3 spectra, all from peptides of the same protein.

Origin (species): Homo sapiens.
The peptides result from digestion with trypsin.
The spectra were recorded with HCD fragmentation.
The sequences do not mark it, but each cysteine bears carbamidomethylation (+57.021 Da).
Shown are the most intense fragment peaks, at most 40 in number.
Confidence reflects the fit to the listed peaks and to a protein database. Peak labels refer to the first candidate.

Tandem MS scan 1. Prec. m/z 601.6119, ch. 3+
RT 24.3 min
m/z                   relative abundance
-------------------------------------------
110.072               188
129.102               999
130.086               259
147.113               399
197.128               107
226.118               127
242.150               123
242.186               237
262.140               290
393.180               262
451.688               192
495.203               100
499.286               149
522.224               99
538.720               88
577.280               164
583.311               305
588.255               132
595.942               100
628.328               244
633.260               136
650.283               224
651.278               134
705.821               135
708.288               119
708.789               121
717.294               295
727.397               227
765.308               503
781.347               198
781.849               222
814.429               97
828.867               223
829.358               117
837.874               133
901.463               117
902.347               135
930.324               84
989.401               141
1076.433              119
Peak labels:
147.113  y1
262.140  y2
393.180  y3
522.224  y4
650.283  y5
765.308  y6
451.688  y7++
989.401  y8
495.203  y8++
1076.433  y9
538.720  y9++
588.255  y10++
717.294  y12++
781.347  y13++
242.150  b3
499.286  b5
628.328  b6
727.397  b7
814.429  b8
901.463  b9
577.280  b11++
705.821  b13++
828.867  b15++
129.102  y1-H2O
130.086  y1-NH3
633.260  y5-NH3
708.288  y12-H2O++
708.789  y12-NH3++
595.942  precursor-NH3+++
242.186  internal LK
110.072  imm(H)
781.849  y13++ isotope
Suggested sequence: GALKEEVSSHDQEMDK (confident)

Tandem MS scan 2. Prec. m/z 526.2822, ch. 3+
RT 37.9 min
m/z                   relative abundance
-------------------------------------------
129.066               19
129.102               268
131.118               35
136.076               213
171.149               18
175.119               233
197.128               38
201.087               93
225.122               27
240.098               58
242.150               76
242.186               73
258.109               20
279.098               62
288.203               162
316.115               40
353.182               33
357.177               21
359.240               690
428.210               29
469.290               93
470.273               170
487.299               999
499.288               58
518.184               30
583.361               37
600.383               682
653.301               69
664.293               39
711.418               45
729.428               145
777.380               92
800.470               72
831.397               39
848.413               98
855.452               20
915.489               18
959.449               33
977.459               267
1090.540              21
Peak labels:
175.119  y1
288.203  y2
359.240  y3
487.299  y4
600.383  y5
729.428  y6
800.470  y7
915.489  y8
242.186  b2
499.288  b4
777.380  b6
848.413  b7
977.459  b8
1090.540  b9
469.290  y4-H2O
470.273  y4-NH3
583.361  y5-NH3
711.418  y6-H2O
831.397  b7-NH3
959.449  b8-H2O
201.087  internal AE
240.098  internal EQ-H2O
242.150  internal LQ
258.109  internal EQ
279.098  internal YD
316.115  internal DAE
136.076  imm(Y)
Suggested sequence: LKEQYDAELQALR (probable)

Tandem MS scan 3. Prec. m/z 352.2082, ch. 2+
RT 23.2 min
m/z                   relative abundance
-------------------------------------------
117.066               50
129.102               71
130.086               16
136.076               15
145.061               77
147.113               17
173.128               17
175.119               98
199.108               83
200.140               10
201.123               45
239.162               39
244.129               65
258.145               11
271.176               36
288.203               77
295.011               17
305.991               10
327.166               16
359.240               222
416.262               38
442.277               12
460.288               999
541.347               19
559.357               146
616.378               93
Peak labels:
175.119  y1
288.203  y2
359.240  y3
460.288  y4
559.357  y5
616.378  y6
145.061  b2
244.129  b3
271.176  y2-NH3
442.277  y4-H2O
541.347  y5-H2O
327.166  b4-H2O
117.066  a2
173.128  internal VT-CO
201.123  internal VT
258.145  internal GVT
Suggested sequence: SGVTAIR (confident)

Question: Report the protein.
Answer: Cingulin-like protein 1 (CGNL1, Q0VF96).

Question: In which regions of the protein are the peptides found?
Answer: SGVTAIR (211-217), GALKEEVSSHDQEMDK (765-780), LKEQYDAELQALR (781-793).

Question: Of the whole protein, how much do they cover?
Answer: 36/1302 residues (3%).